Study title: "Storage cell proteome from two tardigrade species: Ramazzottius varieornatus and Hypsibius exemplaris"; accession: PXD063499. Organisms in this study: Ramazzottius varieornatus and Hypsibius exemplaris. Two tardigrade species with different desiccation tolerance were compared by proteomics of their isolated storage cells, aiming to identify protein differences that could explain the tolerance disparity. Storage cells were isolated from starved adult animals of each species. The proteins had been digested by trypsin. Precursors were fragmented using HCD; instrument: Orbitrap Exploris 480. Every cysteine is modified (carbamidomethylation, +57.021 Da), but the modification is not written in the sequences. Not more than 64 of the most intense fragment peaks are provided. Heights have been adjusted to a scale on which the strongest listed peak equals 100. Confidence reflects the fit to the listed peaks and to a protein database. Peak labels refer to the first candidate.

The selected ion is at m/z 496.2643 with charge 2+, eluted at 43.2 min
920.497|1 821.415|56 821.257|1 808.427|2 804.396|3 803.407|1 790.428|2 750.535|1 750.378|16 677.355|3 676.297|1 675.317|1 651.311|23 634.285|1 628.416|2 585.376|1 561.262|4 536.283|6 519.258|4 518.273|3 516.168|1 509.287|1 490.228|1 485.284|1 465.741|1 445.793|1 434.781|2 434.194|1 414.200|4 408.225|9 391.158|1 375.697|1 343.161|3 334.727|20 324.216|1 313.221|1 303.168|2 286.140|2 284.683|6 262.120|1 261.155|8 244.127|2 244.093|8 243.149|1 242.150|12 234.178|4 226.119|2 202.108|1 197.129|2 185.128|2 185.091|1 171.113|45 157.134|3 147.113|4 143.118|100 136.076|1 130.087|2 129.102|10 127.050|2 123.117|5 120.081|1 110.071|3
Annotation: 120.08: immonium F, 129.10: y(1)-H2O, 130.09: y(1)-NH3, 143.12: a(2), 147.11: y(1), 171.11: b(2), 242.15: b(3), 244.09: int DQ, 244.13: y(2)-NH3, 261.16: y(2), 262.12: int FN, 286.14: int AVD, 343.16: int VDQ, 375.70: y(6) 2+, 391.16: int DQF, 408.23: y(3), 414.20: int AVDQ, 490.23: int VDQF, 518.27: y(4)-H2O, 519.26: y(4)-NH3, 536.28: y(4), 634.29: y(5)-NH3, 651.31: y(5), 750.38: y(6), 803.41: y(7)-H2O, 804.40: y(7)-NH3, 821.42: y(7)
Suggested sequence: AVAVDQFNK 0.99
Modified residues: none
Calculated mass: 990.5134 Da
Precursor mass error: +0.6 ppm
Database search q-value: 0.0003
Protein: FAD-binding PCMH-type domain-containing protein (RvY_13260, A0A1D1VP50)
Position in protein: 961-969
Measured neutral mass: 990.514 Da